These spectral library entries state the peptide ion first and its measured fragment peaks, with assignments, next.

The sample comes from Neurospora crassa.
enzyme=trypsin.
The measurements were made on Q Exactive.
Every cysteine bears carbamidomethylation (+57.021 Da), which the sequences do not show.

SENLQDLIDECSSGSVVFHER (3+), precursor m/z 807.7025
[101.072,203] imm(Q)
[110.072,286] imm(H)
[120.081,347] imm(F)
[126.056,203]
[129.102,222]
[133.044,250] imm(C(cam))
[136.076,689]
[159.092,152]
[169.098,164]
[171.077,209]
[175.120,538] y1
[183.149,166]
[184.074,185]
[187.145,173]
[189.088,678] a2
[200.140,423] internal NL-CO
[201.124,243] internal DL-CO
[217.083,1000] b2
[228.135,189] internal NL
[229.118,322] internal DL
[244.094,343] internal EN
[304.163,249] y2
[331.124,657] b3
[339.167,165] internal ENL-H2O
[357.178,441] internal ENL
[441.222,471] y3
[444.208,211] b4
[448.257,304]
[588.289,725] y4
[687.362,506] y5
[786.424,235] y6
[790.425,199]
[791.412,208]
[873.461,172] y7
[930.484,413] y8
[1017.512,371] y9
[1104.544,416] y10
[1264.579,253] y11
[1393.626,175] y12
[1508.641,214] y13
Confidence in the match: very strong, 99%